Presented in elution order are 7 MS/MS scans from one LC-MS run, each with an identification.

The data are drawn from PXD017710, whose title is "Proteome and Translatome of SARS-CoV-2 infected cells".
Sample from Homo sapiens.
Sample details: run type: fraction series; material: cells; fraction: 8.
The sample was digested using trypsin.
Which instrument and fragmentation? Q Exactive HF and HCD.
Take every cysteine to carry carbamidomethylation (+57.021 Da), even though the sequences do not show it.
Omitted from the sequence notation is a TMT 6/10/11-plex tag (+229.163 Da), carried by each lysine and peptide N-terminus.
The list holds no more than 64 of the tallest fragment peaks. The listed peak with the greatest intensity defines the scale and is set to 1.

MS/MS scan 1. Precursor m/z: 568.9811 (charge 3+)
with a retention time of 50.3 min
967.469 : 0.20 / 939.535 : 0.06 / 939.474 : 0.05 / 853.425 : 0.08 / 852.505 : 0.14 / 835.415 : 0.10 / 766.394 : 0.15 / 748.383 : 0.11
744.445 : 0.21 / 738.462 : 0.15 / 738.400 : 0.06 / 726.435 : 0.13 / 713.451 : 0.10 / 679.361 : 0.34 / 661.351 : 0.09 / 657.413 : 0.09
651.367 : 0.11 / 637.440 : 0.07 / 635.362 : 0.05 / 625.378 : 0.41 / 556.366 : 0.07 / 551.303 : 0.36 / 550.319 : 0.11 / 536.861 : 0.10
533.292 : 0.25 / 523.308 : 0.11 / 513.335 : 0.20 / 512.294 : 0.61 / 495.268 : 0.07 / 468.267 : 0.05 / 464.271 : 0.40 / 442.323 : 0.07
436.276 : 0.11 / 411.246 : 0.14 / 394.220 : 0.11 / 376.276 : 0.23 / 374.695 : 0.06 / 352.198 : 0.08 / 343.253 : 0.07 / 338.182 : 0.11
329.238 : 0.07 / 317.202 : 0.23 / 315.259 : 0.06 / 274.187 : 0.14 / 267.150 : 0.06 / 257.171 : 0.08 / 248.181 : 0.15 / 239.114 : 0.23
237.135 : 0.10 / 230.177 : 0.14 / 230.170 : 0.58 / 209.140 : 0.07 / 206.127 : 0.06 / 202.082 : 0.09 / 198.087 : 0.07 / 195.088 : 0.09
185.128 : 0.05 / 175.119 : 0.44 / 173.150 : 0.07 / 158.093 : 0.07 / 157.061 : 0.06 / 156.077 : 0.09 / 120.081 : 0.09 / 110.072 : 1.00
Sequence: SFSQSSNLITHVR 99%
From protein: Zinc finger protein 629 (ZNF629, Q9UEG4) | Position in protein: 494-506
Fragment matches:
175.12 y1
274.19 y2
411.25 y3
206.13 y3++
512.29 y4
625.38 y5
738.46 y6
852.51 y7
939.54 y8
317.20 b1
464.27 b2
551.30 b3
679.36 b4
766.39 b5
853.43 b6
967.47 b7
158.09 y1-NH3
394.22 y3-NH3
495.27 y4-NH3
533.29 b3-H2O
661.35 b4-H2O
748.38 b5-H2O
835.42 b6-H2O
436.28 a2
523.31 a3
651.37 a4
738.40 a5
939.47 a7
202.08 internal-SN
209.14 internal-HV-CO
237.14 internal-HV
239.11 internal-TH
338.18 internal-THV
352.20 internal-ITH
110.07 imm(H)
120.08 imm(F)
230.17 tag ion

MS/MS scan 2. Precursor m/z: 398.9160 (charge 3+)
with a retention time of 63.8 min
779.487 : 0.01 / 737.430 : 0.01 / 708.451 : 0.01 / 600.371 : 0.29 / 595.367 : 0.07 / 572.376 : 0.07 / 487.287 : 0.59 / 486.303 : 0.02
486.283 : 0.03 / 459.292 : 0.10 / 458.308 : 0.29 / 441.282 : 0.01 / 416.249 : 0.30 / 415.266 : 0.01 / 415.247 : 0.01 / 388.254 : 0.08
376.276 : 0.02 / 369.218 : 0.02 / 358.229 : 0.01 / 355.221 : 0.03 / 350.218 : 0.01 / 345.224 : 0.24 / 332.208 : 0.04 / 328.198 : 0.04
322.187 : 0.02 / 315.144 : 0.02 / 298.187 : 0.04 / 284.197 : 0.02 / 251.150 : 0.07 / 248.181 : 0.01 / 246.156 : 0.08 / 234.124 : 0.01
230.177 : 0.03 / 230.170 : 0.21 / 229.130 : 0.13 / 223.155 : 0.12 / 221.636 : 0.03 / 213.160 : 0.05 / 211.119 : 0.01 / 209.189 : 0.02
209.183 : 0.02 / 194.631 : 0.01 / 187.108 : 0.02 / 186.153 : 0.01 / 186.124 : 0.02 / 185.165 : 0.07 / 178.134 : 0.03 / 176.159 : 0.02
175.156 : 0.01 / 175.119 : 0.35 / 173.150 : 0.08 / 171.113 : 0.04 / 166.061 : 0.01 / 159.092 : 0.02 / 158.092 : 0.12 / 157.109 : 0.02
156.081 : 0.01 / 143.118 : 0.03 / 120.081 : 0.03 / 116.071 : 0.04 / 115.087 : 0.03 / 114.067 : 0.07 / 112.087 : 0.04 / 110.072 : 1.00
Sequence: WALHIVAR 99%
From protein: Importin-8 (IPO8, O15397) | Position in protein: 264-271
Fragment matches:
175.12 y1
246.16 y2
345.22 y3
458.31 y4
595.37 y5
298.19 y5++
708.45 y6
779.49 y7
416.25 b1
487.29 b2
600.37 b3
737.43 b4
369.22 b4++
157.11 y1-H2O
158.09 y1-NH3
229.13 y2-NH3
328.20 y3-NH3
441.28 y4-NH3
388.25 a1
459.29 a2
572.38 a3
143.12 internal-VA-CO
171.11 internal-VA
185.17 internal-IV-CO
213.16 internal-IV
223.16 internal-LH-CO
251.15 internal-LH
284.20 internal-IVA
322.19 internal-ALH
350.22 internal-HIV
110.07 imm(H)
112.09 imm(R-NH3)
159.09 imm(W)
230.17 tag ion

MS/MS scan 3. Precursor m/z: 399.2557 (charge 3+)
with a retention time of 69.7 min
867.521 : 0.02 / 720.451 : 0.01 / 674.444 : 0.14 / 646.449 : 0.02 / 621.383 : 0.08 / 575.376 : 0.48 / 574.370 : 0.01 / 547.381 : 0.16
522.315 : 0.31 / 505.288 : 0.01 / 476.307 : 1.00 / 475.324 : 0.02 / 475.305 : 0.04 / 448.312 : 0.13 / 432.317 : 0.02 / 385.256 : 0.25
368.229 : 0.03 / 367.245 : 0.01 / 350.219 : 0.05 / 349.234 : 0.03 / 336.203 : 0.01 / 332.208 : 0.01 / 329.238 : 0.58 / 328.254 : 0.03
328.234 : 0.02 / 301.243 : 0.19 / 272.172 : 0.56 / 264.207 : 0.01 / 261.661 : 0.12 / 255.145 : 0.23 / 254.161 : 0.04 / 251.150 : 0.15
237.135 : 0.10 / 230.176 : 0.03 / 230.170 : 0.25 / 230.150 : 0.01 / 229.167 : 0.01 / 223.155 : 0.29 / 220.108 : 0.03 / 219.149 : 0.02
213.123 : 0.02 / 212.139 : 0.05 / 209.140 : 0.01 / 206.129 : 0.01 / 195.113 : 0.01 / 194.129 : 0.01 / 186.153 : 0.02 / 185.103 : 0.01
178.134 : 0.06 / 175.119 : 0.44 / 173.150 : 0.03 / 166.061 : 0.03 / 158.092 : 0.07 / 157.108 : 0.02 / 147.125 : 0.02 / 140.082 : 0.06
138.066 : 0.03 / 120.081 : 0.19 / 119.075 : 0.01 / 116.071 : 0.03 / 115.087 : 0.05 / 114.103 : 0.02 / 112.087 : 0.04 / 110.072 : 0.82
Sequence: VFVVHIPR 99%
From protein: Tumor suppressor ARF (CDKN2A, Q8N726) | Position in protein: 22-29
Fragment matches:
175.12 y1
272.17 y2
385.26 y3
522.32 y4
261.66 y4++
621.38 y5
720.45 y6
867.52 y7
329.24 b1
476.31 b2
575.38 b3
674.44 b4
157.11 y1-H2O
158.09 y1-NH3
254.16 y2-H2O
255.15 y2-NH3
367.25 y3-H2O
368.23 y3-NH3
505.29 y4-NH3
301.24 a1
448.31 a2
547.38 a3
646.45 a4
209.14 internal-VH-CO
223.16 internal-HI-CO
237.14 internal-VH
251.15 internal-HI
336.20 internal-VVH
350.22 internal-VHI
110.07 imm(H)
112.09 imm(R-NH3)
120.08 imm(F)
230.17 tag ion

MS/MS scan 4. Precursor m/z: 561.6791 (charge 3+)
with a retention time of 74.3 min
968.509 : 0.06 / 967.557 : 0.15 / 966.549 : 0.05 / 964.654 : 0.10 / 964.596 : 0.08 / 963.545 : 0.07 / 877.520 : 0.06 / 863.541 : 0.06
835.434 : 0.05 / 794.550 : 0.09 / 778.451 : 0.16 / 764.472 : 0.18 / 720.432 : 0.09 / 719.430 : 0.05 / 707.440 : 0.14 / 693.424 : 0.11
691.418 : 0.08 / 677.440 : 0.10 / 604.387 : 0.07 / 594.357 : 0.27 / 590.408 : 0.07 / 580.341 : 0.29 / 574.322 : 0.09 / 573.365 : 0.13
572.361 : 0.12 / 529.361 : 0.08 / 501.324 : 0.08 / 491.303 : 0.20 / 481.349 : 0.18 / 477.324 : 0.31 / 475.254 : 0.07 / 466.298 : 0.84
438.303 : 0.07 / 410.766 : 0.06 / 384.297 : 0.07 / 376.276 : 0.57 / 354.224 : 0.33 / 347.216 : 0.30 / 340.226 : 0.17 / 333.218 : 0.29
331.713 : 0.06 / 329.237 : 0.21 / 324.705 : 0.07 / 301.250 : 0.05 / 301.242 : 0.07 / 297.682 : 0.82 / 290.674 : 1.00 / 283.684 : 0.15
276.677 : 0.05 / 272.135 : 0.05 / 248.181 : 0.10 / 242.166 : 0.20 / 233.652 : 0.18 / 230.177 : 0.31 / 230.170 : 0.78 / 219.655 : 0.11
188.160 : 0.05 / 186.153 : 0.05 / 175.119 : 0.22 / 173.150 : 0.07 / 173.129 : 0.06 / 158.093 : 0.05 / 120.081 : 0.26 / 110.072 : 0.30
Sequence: VHNLLVSSLDK 99%
From protein: HEAT repeat-containing protein 5B (HEATR5B, Q9P2D3) | Position in protein: 1388-1398
Fragment matches:
376.28 y1
491.30 y2
604.39 y3
691.42 y4
778.45 y5
877.52 y6
329.24 b1
466.30 b2
233.65 b2++
580.34 b3
290.67 b3++
693.42 b4
347.22 b4++
301.24 a1
438.30 a2
110.07 imm(H)
230.17 tag ion

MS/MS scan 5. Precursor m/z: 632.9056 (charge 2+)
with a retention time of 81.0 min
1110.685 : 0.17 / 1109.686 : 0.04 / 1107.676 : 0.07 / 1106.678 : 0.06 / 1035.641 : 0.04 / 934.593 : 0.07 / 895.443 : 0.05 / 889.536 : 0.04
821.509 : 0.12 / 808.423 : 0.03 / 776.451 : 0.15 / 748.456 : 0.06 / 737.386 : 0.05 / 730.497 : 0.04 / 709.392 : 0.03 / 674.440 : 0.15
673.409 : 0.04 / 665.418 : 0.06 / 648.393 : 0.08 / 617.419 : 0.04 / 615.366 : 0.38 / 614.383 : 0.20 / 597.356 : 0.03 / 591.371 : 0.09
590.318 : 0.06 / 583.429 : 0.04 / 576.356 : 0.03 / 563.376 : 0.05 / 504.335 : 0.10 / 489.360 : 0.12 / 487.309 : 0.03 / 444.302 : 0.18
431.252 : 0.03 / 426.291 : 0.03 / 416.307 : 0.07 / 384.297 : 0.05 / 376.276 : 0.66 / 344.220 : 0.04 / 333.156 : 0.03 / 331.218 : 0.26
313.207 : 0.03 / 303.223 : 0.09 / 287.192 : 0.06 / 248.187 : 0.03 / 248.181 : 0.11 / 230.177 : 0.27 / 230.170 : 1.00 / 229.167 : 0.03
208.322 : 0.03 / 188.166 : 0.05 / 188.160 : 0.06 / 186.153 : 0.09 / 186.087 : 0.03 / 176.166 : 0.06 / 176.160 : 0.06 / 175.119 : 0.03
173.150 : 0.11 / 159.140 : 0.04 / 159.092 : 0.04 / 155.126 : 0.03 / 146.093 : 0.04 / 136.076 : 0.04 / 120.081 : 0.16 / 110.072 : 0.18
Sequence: TLFGQLK 99%
From protein: Myotubularin-related protein 12 (MTMR12, Q9C0I1) | Position in protein: 127-133
Fragment matches:
376.28 y1
489.36 y2
617.42 y3
674.44 y4
821.51 y5
934.59 y6
331.22 b1
444.30 b2
591.37 b3
648.39 b4
776.45 b5
889.54 b6
426.29 b2-H2O
303.22 a1
416.31 a2
563.38 a3
748.46 a5
333.16 internal-FGQ
120.08 imm(F)
230.17 tag ion

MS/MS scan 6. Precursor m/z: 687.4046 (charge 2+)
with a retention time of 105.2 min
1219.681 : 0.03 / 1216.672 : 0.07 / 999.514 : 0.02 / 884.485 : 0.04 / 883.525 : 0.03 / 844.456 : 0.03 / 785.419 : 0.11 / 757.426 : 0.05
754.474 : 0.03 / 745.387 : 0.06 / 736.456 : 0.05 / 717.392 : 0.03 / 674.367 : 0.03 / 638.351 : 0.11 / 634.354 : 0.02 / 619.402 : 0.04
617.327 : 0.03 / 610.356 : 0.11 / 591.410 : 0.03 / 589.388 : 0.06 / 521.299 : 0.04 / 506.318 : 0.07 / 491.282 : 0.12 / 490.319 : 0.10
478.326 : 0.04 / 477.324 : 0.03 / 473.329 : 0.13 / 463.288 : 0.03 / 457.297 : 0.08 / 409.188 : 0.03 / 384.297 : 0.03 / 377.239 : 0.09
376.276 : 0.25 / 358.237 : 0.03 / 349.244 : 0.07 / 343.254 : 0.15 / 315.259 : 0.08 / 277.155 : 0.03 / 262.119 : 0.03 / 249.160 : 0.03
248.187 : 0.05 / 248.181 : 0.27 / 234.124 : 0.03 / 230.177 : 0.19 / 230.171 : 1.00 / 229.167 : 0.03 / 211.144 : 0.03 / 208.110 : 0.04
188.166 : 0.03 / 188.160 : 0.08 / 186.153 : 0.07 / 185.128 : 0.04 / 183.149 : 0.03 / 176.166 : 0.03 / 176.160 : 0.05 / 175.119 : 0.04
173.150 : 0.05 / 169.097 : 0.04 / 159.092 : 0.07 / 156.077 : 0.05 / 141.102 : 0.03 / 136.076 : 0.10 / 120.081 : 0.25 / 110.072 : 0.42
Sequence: FNFFVNK 99%
From protein: U3 small nucleolar RNA-associated protein 25 homolog (UTP25, Q68CQ4) | Position in protein: 595-601
Fragment matches:
376.28 y1
490.32 y2
589.39 y3
736.46 y4
883.53 y5
377.24 b1
491.28 b2
638.35 b3
785.42 b4
884.49 b5
349.24 a1
463.29 a2
610.36 a3
757.43 a4
409.19 internal-NFF
120.08 imm(F)
230.17 tag ion

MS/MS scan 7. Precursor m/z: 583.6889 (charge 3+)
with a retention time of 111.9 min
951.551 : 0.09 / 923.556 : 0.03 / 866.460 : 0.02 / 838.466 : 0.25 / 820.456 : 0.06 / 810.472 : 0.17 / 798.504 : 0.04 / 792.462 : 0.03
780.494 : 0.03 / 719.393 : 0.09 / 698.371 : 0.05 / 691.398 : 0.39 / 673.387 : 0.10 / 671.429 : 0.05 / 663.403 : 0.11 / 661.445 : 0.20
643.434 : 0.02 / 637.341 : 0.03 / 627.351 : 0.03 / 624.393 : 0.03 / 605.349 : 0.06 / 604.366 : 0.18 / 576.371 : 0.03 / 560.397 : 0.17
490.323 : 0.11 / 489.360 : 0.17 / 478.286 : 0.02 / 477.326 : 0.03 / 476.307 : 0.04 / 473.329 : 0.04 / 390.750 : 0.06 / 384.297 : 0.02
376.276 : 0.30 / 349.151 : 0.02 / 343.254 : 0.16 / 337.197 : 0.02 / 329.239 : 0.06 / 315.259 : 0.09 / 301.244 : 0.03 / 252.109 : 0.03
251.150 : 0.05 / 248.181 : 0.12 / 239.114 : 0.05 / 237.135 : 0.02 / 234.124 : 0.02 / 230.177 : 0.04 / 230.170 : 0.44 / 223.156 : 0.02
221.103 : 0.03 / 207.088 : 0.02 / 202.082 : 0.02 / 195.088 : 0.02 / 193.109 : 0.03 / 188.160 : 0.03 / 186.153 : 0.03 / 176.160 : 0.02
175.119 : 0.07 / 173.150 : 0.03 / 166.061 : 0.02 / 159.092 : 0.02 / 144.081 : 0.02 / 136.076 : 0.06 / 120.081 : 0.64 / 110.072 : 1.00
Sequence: IFNSFLHTALK 99%
From protein: Probable E3 ubiquitin-protein ligase HERC4 (HERC4, Q5GLZ8) | Position in protein: 585-595
Fragment matches:
376.28 y1
489.36 y2
560.40 y3
661.45 y4
798.50 y5
343.25 b1
490.32 b2
604.37 b3
691.40 b4
838.47 b5
951.55 b6
643.43 y4-H2O
780.49 y5-H2O
390.75 y5-H2O++
673.39 b4-H2O
820.46 b5-H2O
315.26 a1
576.37 a3
663.40 a4
810.47 a5
923.56 a6
202.08 internal-NS
221.10 internal-HT-H2O
223.16 internal-LH-CO
239.11 internal-HT
251.15 internal-LH
349.15 internal-FNS
110.07 imm(H)
120.08 imm(F)
230.17 tag ion